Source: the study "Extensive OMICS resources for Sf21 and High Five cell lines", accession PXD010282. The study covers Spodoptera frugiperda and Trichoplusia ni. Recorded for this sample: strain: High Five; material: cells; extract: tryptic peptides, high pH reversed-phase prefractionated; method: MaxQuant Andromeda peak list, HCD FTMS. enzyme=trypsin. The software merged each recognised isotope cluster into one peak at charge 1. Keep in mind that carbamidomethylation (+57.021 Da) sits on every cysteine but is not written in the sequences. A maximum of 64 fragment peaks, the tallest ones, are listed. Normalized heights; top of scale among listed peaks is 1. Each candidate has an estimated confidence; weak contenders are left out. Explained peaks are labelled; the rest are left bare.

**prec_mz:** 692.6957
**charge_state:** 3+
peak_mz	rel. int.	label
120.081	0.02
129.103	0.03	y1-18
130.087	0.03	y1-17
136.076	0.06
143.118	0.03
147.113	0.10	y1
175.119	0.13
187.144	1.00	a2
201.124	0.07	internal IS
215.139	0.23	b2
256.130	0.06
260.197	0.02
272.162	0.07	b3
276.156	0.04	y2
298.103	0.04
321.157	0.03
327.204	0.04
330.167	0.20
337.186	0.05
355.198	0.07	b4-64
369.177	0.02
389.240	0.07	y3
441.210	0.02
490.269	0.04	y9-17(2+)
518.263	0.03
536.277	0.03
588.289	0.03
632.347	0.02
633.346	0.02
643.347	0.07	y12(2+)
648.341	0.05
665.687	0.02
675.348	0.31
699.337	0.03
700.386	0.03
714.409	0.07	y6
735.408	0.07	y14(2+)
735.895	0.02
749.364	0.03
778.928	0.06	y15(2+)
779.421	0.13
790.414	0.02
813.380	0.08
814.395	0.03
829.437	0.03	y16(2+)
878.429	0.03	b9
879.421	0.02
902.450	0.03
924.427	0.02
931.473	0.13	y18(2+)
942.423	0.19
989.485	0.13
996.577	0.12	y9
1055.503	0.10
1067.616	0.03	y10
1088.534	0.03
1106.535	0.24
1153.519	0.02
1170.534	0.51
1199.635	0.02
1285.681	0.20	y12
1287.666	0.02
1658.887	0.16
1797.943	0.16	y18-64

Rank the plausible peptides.
TLGM(+15.99)TSAISMAGPKPIDIEK (0.99)

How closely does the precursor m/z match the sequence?
The mass error is +0.5 ppm, as the calculated m/z is 692.6954.

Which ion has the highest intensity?
m/z 187.144, ion a2, the first 2 residues (TL), charge 1+, minus CO.